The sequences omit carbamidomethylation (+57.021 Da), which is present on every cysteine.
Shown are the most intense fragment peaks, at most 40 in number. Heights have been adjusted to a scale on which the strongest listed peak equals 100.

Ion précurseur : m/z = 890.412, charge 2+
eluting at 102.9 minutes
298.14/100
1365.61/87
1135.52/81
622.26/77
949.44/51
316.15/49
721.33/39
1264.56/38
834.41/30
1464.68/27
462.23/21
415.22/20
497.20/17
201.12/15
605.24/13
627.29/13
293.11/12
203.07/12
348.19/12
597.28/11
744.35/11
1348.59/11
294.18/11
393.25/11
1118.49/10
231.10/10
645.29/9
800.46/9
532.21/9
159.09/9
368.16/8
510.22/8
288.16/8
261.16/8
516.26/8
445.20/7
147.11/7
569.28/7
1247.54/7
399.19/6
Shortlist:
* DSIVTEWDLVCNSNK (prob. 99%)
Bonds covered: 13 of 14; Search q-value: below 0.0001; Protein's organism: Homo sapiens; Neutral mass: 1778.809 Da; Stretches of unproven order: D1-S2
Peak annotations:
298.14/100 b3-H2O
1365.61/87 y11
1135.52/81 y9
622.26/77 y5
949.44/51 y8
316.15/49 b3
721.33/39 y6
1264.56/38 y10
834.41/30 y7
1464.68/27 y12
462.23/21 y4
415.22/20 b4
497.20/17 none
201.12/15 internal-SI
605.24/13 y5-NH3
627.29/13 b6-H2O
293.11/12 none
203.07/12 b2
348.19/12 y3
597.28/11 none
744.35/11 none
1348.59/11 y11-NH3
294.18/11 none
393.25/11 none
1118.49/10 y9-NH3
231.10/10 internal-TE
645.29/9 none
800.46/9 none
532.21/9 internal-TEWD
159.09/9 imm. W
368.16/8 none
510.22/8 none
288.16/8 a3
261.16/8 y2
516.26/8 b5
445.20/7 y4-NH3
147.11/7 y1
569.28/7 none
1247.54/7 y10-NH3
399.19/6 none

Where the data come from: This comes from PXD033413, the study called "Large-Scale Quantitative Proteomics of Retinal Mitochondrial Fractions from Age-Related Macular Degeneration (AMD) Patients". Sample from Homo sapiens. Experimental condition: material: retinal pigment epithelium, organelle-enriched fraction; clinical group: early AMD (Minnesota Grading System stage 2). Proteolysis: trypsin. Data acquired on Orbitrap Fusion Lumos.